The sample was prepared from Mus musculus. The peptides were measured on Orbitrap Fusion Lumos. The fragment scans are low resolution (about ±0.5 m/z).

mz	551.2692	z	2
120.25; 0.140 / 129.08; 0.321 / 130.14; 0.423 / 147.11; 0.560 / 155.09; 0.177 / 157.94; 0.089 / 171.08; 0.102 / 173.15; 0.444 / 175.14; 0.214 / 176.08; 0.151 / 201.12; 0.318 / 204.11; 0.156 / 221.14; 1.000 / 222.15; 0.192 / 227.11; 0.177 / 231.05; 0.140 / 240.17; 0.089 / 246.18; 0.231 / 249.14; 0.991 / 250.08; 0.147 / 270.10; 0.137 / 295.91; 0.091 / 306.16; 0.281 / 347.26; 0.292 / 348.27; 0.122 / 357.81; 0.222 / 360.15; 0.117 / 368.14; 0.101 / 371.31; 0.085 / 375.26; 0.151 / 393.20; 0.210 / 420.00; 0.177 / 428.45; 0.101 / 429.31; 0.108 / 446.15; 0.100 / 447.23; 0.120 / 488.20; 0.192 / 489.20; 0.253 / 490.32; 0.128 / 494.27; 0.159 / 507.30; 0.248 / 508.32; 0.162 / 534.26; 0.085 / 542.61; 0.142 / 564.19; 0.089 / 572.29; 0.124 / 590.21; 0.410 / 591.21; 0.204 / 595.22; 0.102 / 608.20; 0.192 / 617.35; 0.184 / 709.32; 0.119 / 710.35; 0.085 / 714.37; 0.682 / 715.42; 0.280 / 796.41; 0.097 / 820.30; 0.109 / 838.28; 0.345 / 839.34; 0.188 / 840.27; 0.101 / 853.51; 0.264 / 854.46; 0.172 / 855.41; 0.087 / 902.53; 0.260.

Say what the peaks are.
147.11  y1 +K
246.18  y2 +V
347.26  y3 +T
494.27  y4 +F
709.32  y6 +NT
796.41  y7 +S
853.51  y8 +G
249.14  b2 +[Ammonia-loss]-QH
306.16  b3 +G
393.20  b4 +S
507.30  b5 +N
608.20  b6 +T
129.08  y1-H2O
130.14  y1-NH3
231.05  b2-H2O
375.26  b4-H2O
489.20  b5-H2O
590.21  b6-H2O
221.14  a2
120.25  immonium F
854.46  y8 13C

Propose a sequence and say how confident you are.
[Ammonia-loss]-QHGSNTFTVK (prob. 99%)

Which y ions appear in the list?
y1, y2, y3, y4, y6, y7 and y8.

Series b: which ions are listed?
b2, b3, b4, b5 and b6.

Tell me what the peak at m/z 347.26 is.
Peak at m/z 347.26, assigned y3: the last 3 residues (TVK), charge 1+.